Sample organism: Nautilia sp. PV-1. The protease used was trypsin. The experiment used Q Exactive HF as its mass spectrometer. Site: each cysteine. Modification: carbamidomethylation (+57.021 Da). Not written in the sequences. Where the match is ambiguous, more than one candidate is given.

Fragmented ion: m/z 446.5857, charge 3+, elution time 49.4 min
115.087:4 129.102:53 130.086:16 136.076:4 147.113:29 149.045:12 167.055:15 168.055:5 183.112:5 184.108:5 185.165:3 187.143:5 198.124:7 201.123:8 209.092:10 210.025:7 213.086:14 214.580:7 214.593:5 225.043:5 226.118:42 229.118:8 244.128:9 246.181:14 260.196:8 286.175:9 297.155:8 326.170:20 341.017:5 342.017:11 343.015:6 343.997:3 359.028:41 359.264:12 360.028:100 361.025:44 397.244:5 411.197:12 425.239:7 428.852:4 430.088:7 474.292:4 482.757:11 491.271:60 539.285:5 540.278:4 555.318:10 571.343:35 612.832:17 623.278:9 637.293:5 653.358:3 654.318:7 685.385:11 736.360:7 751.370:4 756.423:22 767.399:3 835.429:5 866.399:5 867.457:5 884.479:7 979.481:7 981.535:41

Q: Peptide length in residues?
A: The peptide is 12 residues long.

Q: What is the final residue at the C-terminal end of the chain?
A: K (lysine).

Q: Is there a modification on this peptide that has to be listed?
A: No, none.

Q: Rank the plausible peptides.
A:
1) IDKPQANPDLVK 0.99

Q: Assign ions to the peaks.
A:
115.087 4 ?
129.102 53 y1-H2O
130.086 16 y1-NH3
136.076 4 ?
147.113 29 y1
149.045 12 ?
167.055 15 ?
168.055 5 ?
183.112 5 ?
184.108 5 ?
185.165 3 ?
187.143 5 ?
198.124 7 ?
201.123 8 a2
209.092 10 ?
210.025 7 ?
213.086 14 ?
214.580 7 ?
214.593 5 ?
225.043 5 ?
226.118 42 ?
229.118 8 b2
244.128 9 ?
246.181 14 y2
260.196 8 ?
286.175 9 y5++
297.155 8 internal PQA
326.170 20 internal PDL
341.017 5 ?
342.017 11 ?
343.015 6 ?
343.997 3 ?
359.028 41 ?
359.264 12 y3
360.028 100 ?
361.025 44 ?
397.244 5 ?
411.197 12 internal PQAN
425.239 7 internal PDLV
428.852 4 ?
430.088 7 ?
474.292 4 y4
482.757 11 y9-NH3++
491.271 60 y9++
539.285 5 ?
540.278 4 ?
555.318 10 y10++
571.343 35 y5
612.832 17 y11++
623.278 9 internal PQANPD
637.293 5 ?
653.358 3 b6
654.318 7 ?
685.385 11 y6
736.360 7 ?
751.370 4 ?
756.423 22 y7
767.399 3 b7
835.429 5 ?
866.399 5 ?
867.457 5 y8-NH3
884.479 7 y8
979.481 7 b9
981.535 41 y9

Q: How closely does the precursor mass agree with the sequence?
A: Error in ppm: +0.2 (calculated m/z 446.5856).

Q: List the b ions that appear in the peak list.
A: b2, b6, b7 and b9.

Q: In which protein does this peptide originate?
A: Translation initiation factor IF-2 (infB, B9L6E4, Nautilia profundicola), residues 422 to 433.

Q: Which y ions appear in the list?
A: y1, y2, y3, y4, y5, y6, y7, y8, y9, y10 and y11.